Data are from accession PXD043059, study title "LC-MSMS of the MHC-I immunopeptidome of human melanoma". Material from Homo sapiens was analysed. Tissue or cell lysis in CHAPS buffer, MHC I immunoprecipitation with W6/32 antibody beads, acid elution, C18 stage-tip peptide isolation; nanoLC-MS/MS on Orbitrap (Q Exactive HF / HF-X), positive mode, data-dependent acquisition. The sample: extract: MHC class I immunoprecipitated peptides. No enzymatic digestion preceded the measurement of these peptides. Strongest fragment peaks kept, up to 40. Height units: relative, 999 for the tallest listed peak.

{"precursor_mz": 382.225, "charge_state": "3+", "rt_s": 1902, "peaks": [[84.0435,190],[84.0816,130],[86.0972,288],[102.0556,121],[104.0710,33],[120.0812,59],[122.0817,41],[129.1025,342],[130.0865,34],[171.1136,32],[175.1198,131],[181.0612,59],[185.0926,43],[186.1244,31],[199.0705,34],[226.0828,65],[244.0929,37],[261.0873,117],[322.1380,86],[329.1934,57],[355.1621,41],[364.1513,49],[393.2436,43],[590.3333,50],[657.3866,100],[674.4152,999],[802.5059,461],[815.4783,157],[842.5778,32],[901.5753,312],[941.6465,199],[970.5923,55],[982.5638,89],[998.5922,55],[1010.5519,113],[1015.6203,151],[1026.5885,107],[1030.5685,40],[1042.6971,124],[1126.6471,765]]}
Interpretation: ENVKPFRVR (99%)
Elemental formula: C51H85N17O13
Share of listed intensity explained: 50%
Bond coverage: 5 of 8
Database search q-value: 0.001
Species: Homo sapiens
Observed mass: 1143.653 Da
Order not fixed by the main ion series: P5-V8
Assigned peaks: 175.1198 (y1) | 674.4152 (y5) | 802.5059 (y6) | 901.5753 (y7) | 1015.6203 (y8) | 244.0929 (b2) | 657.3866 (y5-17) | 329.1934 (y5-17(2+)) | 393.2436 (y6-17(2+)) | 998.5922 (y8-17) | 226.0828 (b2-18) | 102.0556 (a1) | 84.0435 (immonium E-18) | 84.0816 (immonium K-17) | 120.0812 (immonium F)